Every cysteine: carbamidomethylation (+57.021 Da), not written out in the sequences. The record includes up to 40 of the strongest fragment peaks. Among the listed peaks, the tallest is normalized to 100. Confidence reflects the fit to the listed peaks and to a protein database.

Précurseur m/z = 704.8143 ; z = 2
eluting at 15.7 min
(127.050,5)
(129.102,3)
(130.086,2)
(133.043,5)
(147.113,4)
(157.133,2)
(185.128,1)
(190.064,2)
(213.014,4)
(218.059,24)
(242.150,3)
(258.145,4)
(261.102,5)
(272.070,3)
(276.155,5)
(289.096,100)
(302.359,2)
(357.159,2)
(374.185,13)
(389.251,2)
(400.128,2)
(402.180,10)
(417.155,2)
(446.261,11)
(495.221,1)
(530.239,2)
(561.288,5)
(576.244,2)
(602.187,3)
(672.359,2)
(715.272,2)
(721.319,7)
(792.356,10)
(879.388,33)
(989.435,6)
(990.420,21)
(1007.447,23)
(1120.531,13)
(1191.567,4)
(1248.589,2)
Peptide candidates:
1) CGAIQSACDGIEK (99%)
PTMs: only the fixed ones; Error: +1.3 ppm; Bond coverage: 11 of 12; Residues whose order the peaks leave open: G10-I11
Peak assignments:
mz,ion
289.096,b3+
879.388,y8+
218.059,b2+
1007.447,y9+
990.420,y9-NH3+
374.185,a4+
1120.531,y10+
446.261,y4+
402.180,b4+
792.356,y7+
721.319,y6+
989.435,y9-H2O+
276.155,y2+
133.043,a1+
561.288,y5+
261.102,a3+
258.145,y2-H2O+
147.113,y1+
1191.567,y11+
242.150,internal-IQ
129.102,y1-H2O+
190.064,a2+
530.239,b5+
130.086,y1-NH3+
157.133,internal-AI-CO
1248.589,y12+
185.128,internal-AI
495.221,y9-H2O++

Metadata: In terms of species, the sample is from Legionella pneumophila. Proteins were digested with trypsin. MS2 spectra: HCD, acquired on Q Exactive.